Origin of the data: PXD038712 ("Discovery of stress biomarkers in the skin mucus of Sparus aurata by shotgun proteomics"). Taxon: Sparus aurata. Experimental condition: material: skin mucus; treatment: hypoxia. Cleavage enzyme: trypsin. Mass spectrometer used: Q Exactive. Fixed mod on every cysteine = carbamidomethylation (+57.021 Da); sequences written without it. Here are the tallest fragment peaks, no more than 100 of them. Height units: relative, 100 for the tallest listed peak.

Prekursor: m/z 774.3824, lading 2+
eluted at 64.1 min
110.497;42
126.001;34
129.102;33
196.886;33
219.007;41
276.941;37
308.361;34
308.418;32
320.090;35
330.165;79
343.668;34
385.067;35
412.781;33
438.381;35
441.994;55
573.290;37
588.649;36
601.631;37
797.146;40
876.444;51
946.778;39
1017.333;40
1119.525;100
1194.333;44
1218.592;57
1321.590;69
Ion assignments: 876.444 = y_7; 1119.525 = y_9 +NE; 1218.592 = y_10 +V; 330.165 = b_3 +TDL
Rank 1: TDLVNEEELTQTR - 0.90
Mods: none
Chemical formula: C63H106N18O27
Cleavages seen: 3 of 12
Taxon: Sparus aurata
Measured neutral mass: 1546.750 Da
Residues whose order the peaks leave open: T1-L3, N5-E6, E7-R13